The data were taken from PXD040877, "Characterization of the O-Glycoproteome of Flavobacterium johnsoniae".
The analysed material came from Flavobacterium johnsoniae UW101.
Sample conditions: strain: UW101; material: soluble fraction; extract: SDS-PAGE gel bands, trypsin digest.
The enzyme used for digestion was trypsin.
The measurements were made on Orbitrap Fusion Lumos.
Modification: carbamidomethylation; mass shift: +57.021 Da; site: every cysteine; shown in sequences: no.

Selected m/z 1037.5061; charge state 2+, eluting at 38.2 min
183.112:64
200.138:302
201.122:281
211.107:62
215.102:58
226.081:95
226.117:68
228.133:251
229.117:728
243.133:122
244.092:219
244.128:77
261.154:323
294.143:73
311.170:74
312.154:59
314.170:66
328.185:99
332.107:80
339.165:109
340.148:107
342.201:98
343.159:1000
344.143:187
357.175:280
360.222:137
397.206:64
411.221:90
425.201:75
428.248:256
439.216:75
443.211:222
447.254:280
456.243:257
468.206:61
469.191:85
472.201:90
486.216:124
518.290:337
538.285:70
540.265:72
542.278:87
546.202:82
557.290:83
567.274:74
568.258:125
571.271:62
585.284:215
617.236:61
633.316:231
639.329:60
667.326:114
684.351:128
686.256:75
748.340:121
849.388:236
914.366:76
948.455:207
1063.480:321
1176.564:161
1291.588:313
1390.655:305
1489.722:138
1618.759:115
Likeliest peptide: VENIEVVDIDVTDDASVNK 99%
Modified residues: none
Elemental formula: C87H144N22O36
Precursor error: -6.6 ppm
Intensity explained: 85%
Bonds covered: 16 of 18
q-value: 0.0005
Organism: Flavobacterium johnsoniae
Neutral mass: 2072.998 Da
Order not fixed by the main ion series: V1-E2, N18-K19
Annotation:
m/z 200.138: internal NI-28
m/z 201.122: a(2)
m/z 211.107: b(2)-18
m/z 215.102: internal VD
m/z 226.081: internal EN-18
m/z 228.133: internal NI
m/z 229.117: b(2)
m/z 243.133: internal IE
m/z 244.092: internal EN
m/z 244.128: y(2)-17
m/z 261.154: y(2)
m/z 314.170: internal VVD
m/z 328.185: internal EVV
m/z 332.107: internal TDD
m/z 339.165: internal ENI-18
m/z 342.201: internal IEV
m/z 343.159: b(3)
m/z 344.143: internal DID
m/z 357.175: internal ENI
m/z 360.222: y(3)
m/z 428.248: a(4)
m/z 439.216: b(4)-17
m/z 443.211: internal EVVD
m/z 447.254: y(4)
m/z 456.243: b(4)
m/z 486.216: internal ENIE
m/z 518.290: y(5)
m/z 557.290: a(5)
m/z 567.274: b(5)-18
m/z 568.258: b(5)-17
m/z 585.284: b(5)
m/z 633.316: y(6)
m/z 667.326: b(6)-17
m/z 684.351: b(6)
m/z 748.340: y(7)
m/z 849.388: y(8)
m/z 948.455: y(9)
m/z 1063.480: y(10)
m/z 1176.564: y(11)
m/z 1291.588: y(12)
m/z 1390.655: y(13)
m/z 1489.722: y(14)
m/z 1618.759: y(15)